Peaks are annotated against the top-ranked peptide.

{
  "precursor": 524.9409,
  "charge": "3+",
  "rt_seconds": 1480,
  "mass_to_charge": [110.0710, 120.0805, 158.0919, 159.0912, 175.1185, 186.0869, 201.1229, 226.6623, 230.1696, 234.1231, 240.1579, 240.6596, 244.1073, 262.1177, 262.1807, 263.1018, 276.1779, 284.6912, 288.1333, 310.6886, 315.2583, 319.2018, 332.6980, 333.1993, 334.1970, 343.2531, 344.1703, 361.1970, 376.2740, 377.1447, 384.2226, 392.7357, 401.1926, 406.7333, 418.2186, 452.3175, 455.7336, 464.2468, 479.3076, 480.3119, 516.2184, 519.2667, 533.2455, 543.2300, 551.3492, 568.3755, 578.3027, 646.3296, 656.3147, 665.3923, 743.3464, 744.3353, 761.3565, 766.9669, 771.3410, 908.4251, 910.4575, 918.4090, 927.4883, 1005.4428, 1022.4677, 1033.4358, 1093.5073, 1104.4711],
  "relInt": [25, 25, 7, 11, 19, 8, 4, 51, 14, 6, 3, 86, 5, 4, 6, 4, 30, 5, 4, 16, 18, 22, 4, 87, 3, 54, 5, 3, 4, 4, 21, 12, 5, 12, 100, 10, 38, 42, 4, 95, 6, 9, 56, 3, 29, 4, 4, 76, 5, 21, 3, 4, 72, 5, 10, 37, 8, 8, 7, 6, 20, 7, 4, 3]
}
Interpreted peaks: 175.1185 y1 | 361.1970 y2 | 418.2186 y3 | 533.2455 y4 | 646.3296 y5 | 761.3565 y6 | 908.4251 y7 | 1022.4677 y8 | 1093.5073 y9 | 343.2531 b1 | 480.3119 b2 | 240.6596 b2 2+ | 551.3492 b3 | 276.1779 b3 2+ | 665.3923 b4 | 333.1993 b4 2+ | 406.7333 b5 2+ | 927.4883 b6 | 464.2468 b6 2+ | 578.3027 b8 2+ | 158.0919 y1-NH3 | 344.1703 y2-NH3 | 401.1926 y3-NH3 | 516.2184 y4-NH3 | 743.3464 y6-H2O | 744.3353 y6-NH3 | 1005.4428 y8-NH3 | 910.4575 b6-NH3 | 455.7336 b6-NH3 2+ | 315.2583 a1 | 452.3175 a2 | 519.2667 precursor-NH3 3+ | 186.0869 int(AN) | 234.1231 int(NF-CO) | 244.1073 int(GW) | 262.1177 int(NF) | 263.1018 int(FD) | 377.1447 int(NFD) | 110.0710 imm(H) | 120.0805 imm(F) | 159.0912 imm(W) | 230.1696 intact tag
Ranked matches:
1. (tmt)-IHANFDLDGWR (0.99)
Calculated mass: 1571.8048 Da
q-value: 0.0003
Source protein: Reductase-like protein (CTHT_0035900, G0S725)
Protein positions: 254-264
Protein's organism: Chaetomium thermophilum
Stretches of unproven order: none

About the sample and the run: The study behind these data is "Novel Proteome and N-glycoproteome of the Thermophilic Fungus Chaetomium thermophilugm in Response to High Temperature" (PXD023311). Sample from Thermochaetoides thermophila. Experimental condition: strain: CGMCC 3.17990; material: mycelium; medium: CCM medium; time: 3 days growth; temperature: 30, 50 and 55 °C mixed in one TMT set; fraction: 8. The peptides result from digestion with trypsin. Measured on Q Exactive Plus (HCD).